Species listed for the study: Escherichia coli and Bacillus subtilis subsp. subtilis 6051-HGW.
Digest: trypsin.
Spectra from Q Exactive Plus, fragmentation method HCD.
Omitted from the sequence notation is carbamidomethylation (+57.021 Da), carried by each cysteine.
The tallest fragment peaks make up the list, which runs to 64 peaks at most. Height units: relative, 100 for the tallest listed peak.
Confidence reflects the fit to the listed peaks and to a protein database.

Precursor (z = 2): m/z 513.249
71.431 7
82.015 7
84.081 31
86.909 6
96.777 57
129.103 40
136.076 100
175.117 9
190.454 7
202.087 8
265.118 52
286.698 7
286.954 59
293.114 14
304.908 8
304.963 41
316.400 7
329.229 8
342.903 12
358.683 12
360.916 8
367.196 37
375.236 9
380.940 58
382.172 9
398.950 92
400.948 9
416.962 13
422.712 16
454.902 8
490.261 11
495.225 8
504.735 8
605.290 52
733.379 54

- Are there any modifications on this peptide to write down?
  None.

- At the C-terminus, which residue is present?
  Arginine (R).

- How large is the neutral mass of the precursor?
  1024.483 Da, found by subtracting 1.00728 from the m/z and multiplying the difference by 2.

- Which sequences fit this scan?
  YEKDDSIR
Reliability: 0.99

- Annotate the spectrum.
  175.117: y(1), 375.236: y(3), 490.261: y(4), 605.290: y(5), 733.379: y(6), 367.196: y(6)(2+), 293.114: b(2), 358.683: y(6)-NH3(2+), 422.712: y(7)-H2O(2+), 265.118: a(2), 504.735: precursor-NH3(2+), 84.081: Imm-K-NH3, 136.076: Imm-Y

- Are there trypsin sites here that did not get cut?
  1, on the C-terminal side of K3.